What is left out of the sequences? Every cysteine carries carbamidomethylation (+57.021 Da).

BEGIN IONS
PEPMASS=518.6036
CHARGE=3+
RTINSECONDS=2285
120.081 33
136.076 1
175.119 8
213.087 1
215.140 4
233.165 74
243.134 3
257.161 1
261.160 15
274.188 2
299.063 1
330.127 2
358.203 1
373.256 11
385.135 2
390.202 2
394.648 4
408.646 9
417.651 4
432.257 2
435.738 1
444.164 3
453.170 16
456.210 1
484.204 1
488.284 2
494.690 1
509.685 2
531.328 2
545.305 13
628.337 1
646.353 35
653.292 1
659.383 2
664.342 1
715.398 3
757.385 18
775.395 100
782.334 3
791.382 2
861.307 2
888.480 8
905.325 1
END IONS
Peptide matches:
1. HLSGEEEIQVVSAR (good)
Modifications: none; Chemical formula: C65H108N20O24; Calculated mass: 1552.7845 Da; Matched intensity: 5%; Bond coverage: 6 of 13; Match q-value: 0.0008; Observed mass: 1552.789 Da
Annotated peaks: 175.119: y1 | 257.161: y5-18^2+ | 432.257: y4 | 531.328: y5 | 653.292: b6 | 659.383: y6 | 782.334: b7

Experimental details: Organism: Moorella thermoacetica ATCC 39073. Recorded for this sample: strain: ATCC 39073. Proteolysis: trypsin. Data were collected with HCD fragmentation on Orbitrap Fusion Lumos.